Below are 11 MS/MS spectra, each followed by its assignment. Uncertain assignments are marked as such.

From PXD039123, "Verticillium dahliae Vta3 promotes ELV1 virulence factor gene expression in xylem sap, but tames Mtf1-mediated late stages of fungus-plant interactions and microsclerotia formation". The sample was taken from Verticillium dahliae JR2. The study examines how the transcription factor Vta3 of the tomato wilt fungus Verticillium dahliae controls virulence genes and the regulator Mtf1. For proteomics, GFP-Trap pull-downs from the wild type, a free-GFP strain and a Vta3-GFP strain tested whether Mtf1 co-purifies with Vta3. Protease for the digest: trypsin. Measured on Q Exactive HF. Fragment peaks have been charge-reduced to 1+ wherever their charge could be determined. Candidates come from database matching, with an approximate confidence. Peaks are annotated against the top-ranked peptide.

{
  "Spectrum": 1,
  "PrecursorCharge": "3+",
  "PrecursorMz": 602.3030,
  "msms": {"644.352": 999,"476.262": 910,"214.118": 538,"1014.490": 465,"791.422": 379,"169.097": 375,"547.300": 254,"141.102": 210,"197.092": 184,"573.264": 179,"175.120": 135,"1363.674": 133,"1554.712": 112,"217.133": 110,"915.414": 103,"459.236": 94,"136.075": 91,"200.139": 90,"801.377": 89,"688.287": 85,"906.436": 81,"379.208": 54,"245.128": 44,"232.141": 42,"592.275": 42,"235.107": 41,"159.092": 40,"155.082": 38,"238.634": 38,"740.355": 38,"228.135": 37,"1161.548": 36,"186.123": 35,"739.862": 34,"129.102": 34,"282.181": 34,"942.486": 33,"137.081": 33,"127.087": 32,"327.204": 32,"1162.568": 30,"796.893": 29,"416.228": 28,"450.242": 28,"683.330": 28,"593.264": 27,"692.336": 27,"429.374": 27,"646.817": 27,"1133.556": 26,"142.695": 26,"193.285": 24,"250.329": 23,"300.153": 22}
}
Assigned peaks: no ion series assigned
Matches: no reliable match
Observed mass: 1803.887 Da

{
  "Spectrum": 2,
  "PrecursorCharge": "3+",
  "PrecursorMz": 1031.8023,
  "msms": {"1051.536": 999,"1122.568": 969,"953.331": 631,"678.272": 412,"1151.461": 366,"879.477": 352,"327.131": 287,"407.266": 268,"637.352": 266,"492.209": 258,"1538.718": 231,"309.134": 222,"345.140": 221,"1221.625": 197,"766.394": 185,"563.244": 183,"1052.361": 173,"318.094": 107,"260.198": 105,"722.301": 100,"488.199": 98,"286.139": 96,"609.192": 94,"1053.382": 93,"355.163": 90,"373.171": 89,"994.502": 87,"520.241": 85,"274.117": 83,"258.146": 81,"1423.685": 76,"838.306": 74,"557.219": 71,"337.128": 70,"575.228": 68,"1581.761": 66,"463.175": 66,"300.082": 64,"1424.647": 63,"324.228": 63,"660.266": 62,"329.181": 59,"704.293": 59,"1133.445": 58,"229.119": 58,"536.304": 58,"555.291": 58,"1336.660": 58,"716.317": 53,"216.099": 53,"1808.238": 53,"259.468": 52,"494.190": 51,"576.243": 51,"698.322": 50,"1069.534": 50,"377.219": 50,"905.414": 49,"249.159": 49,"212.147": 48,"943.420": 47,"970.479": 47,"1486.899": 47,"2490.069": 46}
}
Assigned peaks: y2 +LK 260.198 | y3 +F 407.266 | y4 +E 536.304 | y5 +T 637.352 | y6 +E 766.394 | y7 +I 879.477 | y8 +D 994.502 | y9 +G 1051.536 | y10 +A 1122.568 | y11 +V 1221.625 | y12 +D 1336.660 | y13 +S 1423.685 | y14 +D 1538.718 | b2 +[Carbamidomethyl]-AS 216.099 | b3 +E 345.140 | b4 +F 492.209 | b5 +A 563.244 | b6 +D 678.272 | b7 +C[Carbamidomethyl] 838.306 | b8 +D 953.331 | b10 +VV 1151.461 | b3-18 327.131 | b6-18 660.266 | b10-18 1133.445 | internal LD 229.119 | internal SGL 258.146 | internal GLD 286.139 | internal DSD-18 300.082 | internal DSD 318.094 | internal SGLD 373.171
Matches: {"[Carbamidomethyl]-ASEFADC[Carbamidomethyl]DVVFSGLDSDVAGDIETEFLK": "medium"}
Observed mass: 3092.385 Da

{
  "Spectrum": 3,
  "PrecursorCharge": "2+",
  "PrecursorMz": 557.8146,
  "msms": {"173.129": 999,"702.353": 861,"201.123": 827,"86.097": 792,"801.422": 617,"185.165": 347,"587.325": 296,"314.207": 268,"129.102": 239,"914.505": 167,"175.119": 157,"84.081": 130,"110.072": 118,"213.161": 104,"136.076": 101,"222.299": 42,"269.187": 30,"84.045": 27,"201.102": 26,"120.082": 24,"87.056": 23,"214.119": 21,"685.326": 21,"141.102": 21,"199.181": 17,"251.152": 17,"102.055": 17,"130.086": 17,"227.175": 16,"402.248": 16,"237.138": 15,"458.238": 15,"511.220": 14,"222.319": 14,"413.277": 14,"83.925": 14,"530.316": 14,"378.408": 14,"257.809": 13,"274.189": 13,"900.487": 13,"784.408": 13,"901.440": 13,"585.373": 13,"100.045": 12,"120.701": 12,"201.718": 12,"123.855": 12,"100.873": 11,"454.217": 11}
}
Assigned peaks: y1 +R 175.119 | y2 +V 274.189 | y3 +Q 402.248 | y5 +GQ 587.325 | y6 +N[Deamidated] 702.353 | y7 +V 801.422 | y8 +I 914.505 | b2 +SI 201.123 | b3 +I 314.207 | b4 +V 413.277 | y6-17 685.326 | a2 173.129 | internal IV-28 185.165 | internal II-28 199.181 | internal IV 213.161 | internal II 227.175 | imm Q-17 84.045 | imm L/I 86.097
Matches: {"SIIVN[Deamidated]GQQVR": "high"}
Modified residues: deamidation on N5
Mass error: +0.4 ppm
Explained intensity: 84%
Observed mass: 1113.615 Da

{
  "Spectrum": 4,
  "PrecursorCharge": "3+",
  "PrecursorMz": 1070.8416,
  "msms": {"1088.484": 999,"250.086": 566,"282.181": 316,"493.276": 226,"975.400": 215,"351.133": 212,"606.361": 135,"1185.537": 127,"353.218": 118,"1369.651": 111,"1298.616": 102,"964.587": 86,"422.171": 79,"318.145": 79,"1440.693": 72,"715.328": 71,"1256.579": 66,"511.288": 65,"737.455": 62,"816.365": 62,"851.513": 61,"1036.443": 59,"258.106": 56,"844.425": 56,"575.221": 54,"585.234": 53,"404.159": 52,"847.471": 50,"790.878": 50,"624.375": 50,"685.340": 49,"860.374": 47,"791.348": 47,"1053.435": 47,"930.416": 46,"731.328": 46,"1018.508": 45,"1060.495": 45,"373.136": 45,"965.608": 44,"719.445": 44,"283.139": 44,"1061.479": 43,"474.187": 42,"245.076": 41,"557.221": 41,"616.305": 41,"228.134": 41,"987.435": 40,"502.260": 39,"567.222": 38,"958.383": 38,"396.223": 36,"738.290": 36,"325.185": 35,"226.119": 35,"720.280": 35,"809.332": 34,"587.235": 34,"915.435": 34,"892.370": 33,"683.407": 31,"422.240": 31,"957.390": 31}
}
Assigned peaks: y2 +AC[Carbamidomethyl] 250.086 | y3 +T 351.133 | y4 +A 422.171 | y5 +Y 585.234 | b5 502.260 | b6 +N 616.305 | b7 +D 731.328 | b8 +E 860.374 | b9 +D 975.400 | b10 +I 1088.484 | b11 +P 1185.537 | b12 +L 1298.616 | b13 +A 1369.651 | b14 +A 1440.693 | y4-18 404.159 | y5-18 567.222 | b9-18 957.390 | b9-17 958.383 | b16-18^2+ 790.878 | a10 1060.495 | internal LN 228.134 | internal DE 245.076 | internal EQ 258.106 | internal PLA 282.181 | internal PLAA 353.218 | internal DEQ 373.136 | internal PLAAGT 511.288
Matches: {"TGNTKNDEDIPLAAGTILNITTDEQYATAC[Carbamidomethyl]": "fairly high"}
Modified residues: carbamidomethylation on C30
Mass error: -0.1 ppm
Explained intensity: 64%
Taxon: Verticillium dahliae
Observed mass: 3209.503 Da

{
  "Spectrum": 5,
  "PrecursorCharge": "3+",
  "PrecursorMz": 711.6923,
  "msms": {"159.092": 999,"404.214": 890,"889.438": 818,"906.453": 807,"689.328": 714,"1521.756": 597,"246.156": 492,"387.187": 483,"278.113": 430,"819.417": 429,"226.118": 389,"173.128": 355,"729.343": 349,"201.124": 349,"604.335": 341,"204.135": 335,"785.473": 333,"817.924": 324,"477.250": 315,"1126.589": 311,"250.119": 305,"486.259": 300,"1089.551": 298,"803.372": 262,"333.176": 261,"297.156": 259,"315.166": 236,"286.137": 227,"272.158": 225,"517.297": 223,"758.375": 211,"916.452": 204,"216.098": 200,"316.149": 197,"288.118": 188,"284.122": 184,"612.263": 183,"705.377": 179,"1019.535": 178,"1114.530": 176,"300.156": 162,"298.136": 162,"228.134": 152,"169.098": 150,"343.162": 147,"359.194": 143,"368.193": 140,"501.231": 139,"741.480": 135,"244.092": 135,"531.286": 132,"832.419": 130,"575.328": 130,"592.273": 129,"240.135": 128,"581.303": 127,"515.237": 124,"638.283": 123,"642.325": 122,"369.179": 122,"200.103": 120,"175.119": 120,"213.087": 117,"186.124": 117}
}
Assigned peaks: y1 +K[Carbamidomethyl] 204.135 | y2 +E 333.176 | y3 +A 404.214 | y4 +I 517.297 | y5 +S 604.335 | y6 +T 705.377 | y7 +N 819.417 | y8 +S 906.453 | y9 +L 1019.535 | b2 +VT 201.124 | b3 +D 316.149 | b4 +A 387.187 | b5 +V 486.259 | b7 +QD 729.343 | b11 1114.530 | y1-18 186.124 | y2-18 315.166 | y8-17 889.438 | b3-18 298.136 | b4-18 369.179 | a2 173.128 | a4 359.194 | internal TN 216.098 | internal VQ 228.134 | internal QD 244.092 | internal ALS 272.158 | internal DAV 286.137 | internal TDA 288.118 | internal VQD 343.162
Matches: {"VTDAVQDVTNALSNTSIAEK[Carbamidomethyl]": "medium"}
Observed mass: 2132.055 Da

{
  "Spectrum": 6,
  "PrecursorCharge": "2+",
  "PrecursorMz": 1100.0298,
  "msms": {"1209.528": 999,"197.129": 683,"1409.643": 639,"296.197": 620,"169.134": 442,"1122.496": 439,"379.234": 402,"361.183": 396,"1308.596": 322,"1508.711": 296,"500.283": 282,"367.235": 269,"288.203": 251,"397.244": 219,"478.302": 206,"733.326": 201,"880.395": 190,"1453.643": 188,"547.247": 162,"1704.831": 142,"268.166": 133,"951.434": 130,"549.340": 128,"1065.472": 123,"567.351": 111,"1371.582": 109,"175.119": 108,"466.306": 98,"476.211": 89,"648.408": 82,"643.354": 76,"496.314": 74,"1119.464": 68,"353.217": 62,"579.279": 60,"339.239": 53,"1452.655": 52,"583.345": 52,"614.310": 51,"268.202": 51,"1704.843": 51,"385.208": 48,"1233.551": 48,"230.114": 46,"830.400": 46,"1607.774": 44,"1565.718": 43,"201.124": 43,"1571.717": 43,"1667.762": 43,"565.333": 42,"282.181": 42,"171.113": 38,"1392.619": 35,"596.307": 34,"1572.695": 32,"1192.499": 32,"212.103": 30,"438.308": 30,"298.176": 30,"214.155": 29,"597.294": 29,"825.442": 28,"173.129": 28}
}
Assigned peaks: y1 +R 175.119 | y2 +L 288.203 | y4 +PD 500.283 | y7 +SQD 830.400 | y9 +C[Carbamidomethyl]E 1119.464 | y12 +GYI 1452.655 | y13 +I 1565.718 | b2 +QT 230.114 | y5-18 597.294 | b2-18 212.103 | b6-18 614.310
Matches: {"QTSLTTIGYIC[Carbamidomethyl]ESQDPDLR isolated at M+2": "low"}
Observed mass: 2198.045 Da (M+2 peak)

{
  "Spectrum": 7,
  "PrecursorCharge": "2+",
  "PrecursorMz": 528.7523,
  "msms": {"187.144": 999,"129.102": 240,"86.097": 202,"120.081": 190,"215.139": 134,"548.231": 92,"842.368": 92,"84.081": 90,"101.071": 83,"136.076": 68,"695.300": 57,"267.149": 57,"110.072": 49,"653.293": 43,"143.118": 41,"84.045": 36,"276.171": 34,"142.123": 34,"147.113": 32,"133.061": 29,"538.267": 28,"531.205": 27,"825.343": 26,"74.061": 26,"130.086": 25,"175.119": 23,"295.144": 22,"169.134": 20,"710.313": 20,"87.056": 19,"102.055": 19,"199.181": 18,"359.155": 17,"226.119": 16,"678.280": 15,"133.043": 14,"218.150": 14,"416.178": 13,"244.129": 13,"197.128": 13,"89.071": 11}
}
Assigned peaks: y1 +N 133.061 | y5 548.231 | y6 +F 695.300 | y7 +F 842.368 | b2 +TI 215.139 | y5-17 531.205 | y6-17 678.280 | y7-17 825.343 | b2-18 197.128 | a1 74.061 | a2 187.144 | internal KD 244.129 | internal FF-28 267.149 | internal FK 276.171 | internal FF 295.144 | internal KDD 359.155 | internal KDDG 416.178 | internal FFKD 538.267 | imm K-17 84.081 | imm L/I 86.097 | imm N 87.056 | imm F 120.081
Matches: {"TIFFKDDGN": "high"}
Modified residues: none
Mass error: -2.2 ppm
Explained intensity: 73%
Taxon: Aequorea victoria
Observed mass: 1055.490 Da

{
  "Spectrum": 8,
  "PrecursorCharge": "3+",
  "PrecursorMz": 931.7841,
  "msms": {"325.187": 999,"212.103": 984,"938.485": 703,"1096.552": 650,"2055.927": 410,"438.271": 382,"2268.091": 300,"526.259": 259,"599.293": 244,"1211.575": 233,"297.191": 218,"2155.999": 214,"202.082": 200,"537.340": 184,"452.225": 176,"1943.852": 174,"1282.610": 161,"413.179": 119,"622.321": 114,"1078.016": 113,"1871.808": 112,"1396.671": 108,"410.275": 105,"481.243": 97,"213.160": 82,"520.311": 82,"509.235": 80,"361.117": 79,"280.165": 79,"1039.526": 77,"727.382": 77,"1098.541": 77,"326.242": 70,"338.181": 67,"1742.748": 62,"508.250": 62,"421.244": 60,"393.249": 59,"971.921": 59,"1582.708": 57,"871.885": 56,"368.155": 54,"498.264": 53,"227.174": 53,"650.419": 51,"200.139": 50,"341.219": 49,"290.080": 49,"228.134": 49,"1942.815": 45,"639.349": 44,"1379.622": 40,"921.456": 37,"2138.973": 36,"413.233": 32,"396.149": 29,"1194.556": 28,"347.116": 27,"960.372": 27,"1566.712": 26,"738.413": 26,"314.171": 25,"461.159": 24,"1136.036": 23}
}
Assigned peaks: y2 +YR 338.181 | y3 +N 452.225 | y4 +F 599.293 | y5 +K 727.382 | y7 +PN 938.485 | y8 +T 1039.526 | y9 +G 1096.552 | y10 +D 1211.575 | y11 +A 1282.610 | y12 +N 1396.671 | y14 +C[Carbamidomethyl]W 1742.748 | y14^2+ 871.885 | y15 +E 1871.808 | y16 +A 1942.815 | y16^2+ 971.921 | y17 +L 2055.927 | y18^2+ +V 1078.016 | y19 +L 2268.091 | b2 +[Carbamidomethyl]-GS 202.082 | b4 +PN 413.179 | b5 +I 526.259 | b6 +L 639.349 | b7 +V 738.413 | y7-17 921.456 | y10-17 1194.556 | y12-17 1379.622 | b4-17 396.149 | b5-18 508.250 | b5-17 509.235 | b6-17 622.321 | a5 498.264 | internal NI-28 200.139 | internal PN 212.103 | internal LV 213.160 | internal IL 227.174 | internal NI 228.134 | internal EC[Carbamidomethyl] 290.080 | internal LAE 314.171 | internal PNI 325.187 | internal ILV 326.242 | internal NIL 341.219 | internal C[Carbamidomethyl]W 347.116 | internal AEC[Carbamidomethyl] 361.117 | internal PNIL 438.271 | internal C[Carbamidomethyl]WN 461.159 | internal PNILV 537.340 | internal PNILVL 650.419
Matches: {"[Carbamidomethyl]-GSPNILVLAEC[Carbamidomethyl]WNADGTPNKFNYR": "very low"}
Observed mass: 2792.330 Da

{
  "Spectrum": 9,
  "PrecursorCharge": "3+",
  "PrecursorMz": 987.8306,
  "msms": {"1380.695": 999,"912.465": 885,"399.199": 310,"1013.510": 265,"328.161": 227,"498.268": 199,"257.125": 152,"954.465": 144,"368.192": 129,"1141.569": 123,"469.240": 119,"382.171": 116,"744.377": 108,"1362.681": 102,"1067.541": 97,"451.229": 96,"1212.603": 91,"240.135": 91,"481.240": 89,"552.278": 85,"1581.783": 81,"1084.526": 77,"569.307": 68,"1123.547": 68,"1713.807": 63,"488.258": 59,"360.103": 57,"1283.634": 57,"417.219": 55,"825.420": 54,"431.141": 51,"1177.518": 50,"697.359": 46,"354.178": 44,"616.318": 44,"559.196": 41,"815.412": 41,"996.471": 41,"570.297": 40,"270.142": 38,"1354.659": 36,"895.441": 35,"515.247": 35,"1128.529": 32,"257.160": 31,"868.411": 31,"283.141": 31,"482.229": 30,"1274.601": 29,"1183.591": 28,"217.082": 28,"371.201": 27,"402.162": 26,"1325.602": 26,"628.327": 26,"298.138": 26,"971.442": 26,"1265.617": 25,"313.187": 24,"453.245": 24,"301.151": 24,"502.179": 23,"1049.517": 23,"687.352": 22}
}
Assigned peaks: y4 417.219 | y5 +A 488.258 | y6 +Q 616.318 | y7 +A 687.352 | y8 +G 744.377 | y9 +A 815.412 | y10 +P 912.465 | y11 +T 1013.510 | y12 +Q 1141.569 | y13 +A 1212.603 | y15 +PA 1380.695 | b3 +[Carbamidomethyl]-GAA 257.125 | b4 +A 328.161 | b5 +A 399.199 | b6 +V 498.268 | b7 +A 569.307 | b8 +Q 697.359 | b9 +Q 825.420 | b10 +E 954.465 | b11 +L 1067.541 | b13 +SE 1283.634 | b14 +A 1354.659 | b16 +NI 1581.783 | y10-17 895.441 | y15-18 1362.681 | b13-18 1265.617 | a5 371.201 | internal SE 217.082 | internal PAA 240.135 | internal AQT-18 283.141 | internal AQT 301.151 | internal AAAV 313.187 | internal PAAQ 368.192 | internal SEAN 402.162 | internal PAAQT 469.240
Matches: {"[Carbamidomethyl]-GAAAAVAQQELSEANIPAAQTPAGAQAGGQR": "medium"}
Observed mass: 2960.470 Da

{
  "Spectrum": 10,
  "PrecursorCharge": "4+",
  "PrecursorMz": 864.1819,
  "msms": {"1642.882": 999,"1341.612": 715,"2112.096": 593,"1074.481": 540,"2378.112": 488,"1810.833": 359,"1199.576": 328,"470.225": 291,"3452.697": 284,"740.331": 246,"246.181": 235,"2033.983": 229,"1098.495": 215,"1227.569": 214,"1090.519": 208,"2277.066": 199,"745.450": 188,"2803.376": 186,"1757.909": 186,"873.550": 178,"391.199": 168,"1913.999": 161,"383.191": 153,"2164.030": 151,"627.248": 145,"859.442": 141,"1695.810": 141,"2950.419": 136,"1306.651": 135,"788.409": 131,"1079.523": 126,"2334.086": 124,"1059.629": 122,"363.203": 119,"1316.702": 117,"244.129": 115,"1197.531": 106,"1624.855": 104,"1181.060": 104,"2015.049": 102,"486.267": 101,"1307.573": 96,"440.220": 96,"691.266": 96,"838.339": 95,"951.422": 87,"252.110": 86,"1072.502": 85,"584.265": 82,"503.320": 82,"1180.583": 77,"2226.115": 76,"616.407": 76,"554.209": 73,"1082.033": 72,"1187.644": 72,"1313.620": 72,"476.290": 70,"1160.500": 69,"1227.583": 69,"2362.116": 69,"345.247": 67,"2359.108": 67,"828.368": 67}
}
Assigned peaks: y2 +VK 246.181 | y3 +V 345.247 | y5 +SA 503.320 | y6 +I 616.407 | y7 +E 745.450 | y8 +K 873.550 | y9 +W 1059.629 | y11 +EQ 1316.702 | y14 +PTQ 1642.882 | y15 +D 1757.909 | y17 +GV 1913.999 | y18 +T 2015.049 | y19 +P 2112.096 | y20 +N 2226.115 | b3 +GSV 244.129 | b4 +F 391.199 | b7 +LFH 788.409 | b8 +A 859.442 | b10 +C[Carbamidomethyl]A 1090.519 | b11 +H 1227.569 | b12 +N 1341.612 | b16 1695.810 | b17 +D 1810.833 | b22^2+ 1197.531 | b26 2950.419 | y14-18 1624.855 | b5-18 486.267 | b10-18 1072.502 | a4 363.203 | a11 1199.576 | a12 1313.620 | prec 3452.697 | internal HN 252.110 | internal PTGVD 470.225 | internal PTQEQ 584.265
Matches: {"GSVFLFHAC[Carbamidomethyl]AHNPTGVDPTQEQWKEISAVVK isolated at M+1": "high"}
Modified residues: carbamidomethylation on C9
Explained intensity: 63%
Observed mass: 3452.698 Da (M+1 peak)

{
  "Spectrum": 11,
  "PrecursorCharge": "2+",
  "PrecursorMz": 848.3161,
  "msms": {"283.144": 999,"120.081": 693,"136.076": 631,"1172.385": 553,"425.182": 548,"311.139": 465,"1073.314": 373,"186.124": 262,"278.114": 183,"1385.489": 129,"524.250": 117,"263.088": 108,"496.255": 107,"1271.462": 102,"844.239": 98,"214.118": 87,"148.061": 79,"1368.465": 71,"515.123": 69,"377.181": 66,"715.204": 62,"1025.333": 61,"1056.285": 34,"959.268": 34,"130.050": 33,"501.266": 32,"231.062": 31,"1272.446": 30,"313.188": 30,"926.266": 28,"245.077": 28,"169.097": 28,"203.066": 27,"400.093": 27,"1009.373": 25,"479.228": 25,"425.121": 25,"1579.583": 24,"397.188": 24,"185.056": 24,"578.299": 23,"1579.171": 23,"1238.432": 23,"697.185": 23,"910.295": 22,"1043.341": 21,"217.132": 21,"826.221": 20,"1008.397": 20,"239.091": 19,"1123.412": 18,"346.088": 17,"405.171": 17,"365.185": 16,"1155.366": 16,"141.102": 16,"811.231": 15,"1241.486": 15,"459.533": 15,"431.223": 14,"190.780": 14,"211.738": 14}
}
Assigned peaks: y1 +E 148.061 | y2 +D 263.088 | y3 +D[Cation:Na] 400.093 | y4 +D 515.123 | y6 +AE 715.204 | y7 +E 844.239 | y8 +D 959.268 | y9 +N 1073.314 | y10 +V 1172.385 | y11 +V 1271.462 | y12 +N 1385.489 | b2 +FY 311.139 | b3 +N 425.182 | b4 +V 524.250 | y1-18 130.050 | y2-18 245.077 | y6-18 697.185 | y9-17 1056.285 | y10-17 1155.366 | y12-17 1368.465 | a2 283.144 | a3 397.188 | a4 496.255 | internal NV-28 186.124 | internal NV 214.118 | internal YN 278.114 | internal NVV 313.188 | internal YNV 377.181 | imm F 120.081 | imm Y 136.076
Matches: {"FYNVVNDEAEDDDE, carrying a sodium ion in place of a proton (+21.982 Da) at an undetermined site": "fairly high"}
Taxon: Verticillium dahliae
Observed mass: 1694.618 Da